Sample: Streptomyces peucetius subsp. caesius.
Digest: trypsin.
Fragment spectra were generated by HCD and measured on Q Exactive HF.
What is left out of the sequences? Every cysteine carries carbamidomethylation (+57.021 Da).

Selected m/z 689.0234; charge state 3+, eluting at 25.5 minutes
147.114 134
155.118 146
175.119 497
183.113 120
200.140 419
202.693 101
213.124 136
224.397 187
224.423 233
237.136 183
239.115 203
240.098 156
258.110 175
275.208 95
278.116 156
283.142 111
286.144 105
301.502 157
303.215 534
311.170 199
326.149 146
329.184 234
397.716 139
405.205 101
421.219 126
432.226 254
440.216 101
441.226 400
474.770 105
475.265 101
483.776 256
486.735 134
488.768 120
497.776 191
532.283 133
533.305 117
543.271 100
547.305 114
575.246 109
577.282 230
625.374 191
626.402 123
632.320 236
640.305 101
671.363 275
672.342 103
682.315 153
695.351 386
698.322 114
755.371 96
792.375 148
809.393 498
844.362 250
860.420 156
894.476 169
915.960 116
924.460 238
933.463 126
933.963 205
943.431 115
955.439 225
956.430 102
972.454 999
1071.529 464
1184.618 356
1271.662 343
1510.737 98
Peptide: AKEQVTHSLVYNYNDRK
Match confidence: 99%
Modifications: none; Formula: C90H141N27O29; Monoisotopic mass: 2064.0389 Da; Matched intensity: 62%; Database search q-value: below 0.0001; Order not fixed by the main ion series: A1-K2, Q4-V5, T6-H7, N14-D15
Explained peaks: 147.114 y1 | 183.113 b2-NH3 | 200.140 b2 | 239.115 int(TH) | 240.098 int(EQ-H2O) | 258.110 int(EQ) | 278.116 int(YN) | 303.215 y2 | 311.170 b3-H2O | 326.149 int(THS) | 329.184 b3 | 397.716 b7^2 | 405.205 y6^2 | 432.226 b8-H2O^2 | 440.216 b4-NH3 | 441.226 b8^2 | 486.735 y7^2 | 488.768 b9-H2O^2 | 497.776 b9^2 | 532.283 y4 | 547.305 b10^2 | 695.351 y5 | 755.371 y12^2 | 792.375 y6-NH3 | 809.393 y6 | 860.420 y14-NH3^2 | 924.460 y15-H2O^2 | 933.463 y15^2 | 933.963 y15^2+i | 955.439 y7-NH3 | 972.454 y7 | 1071.529 y8 | 1184.618 y9 | 1271.662 y10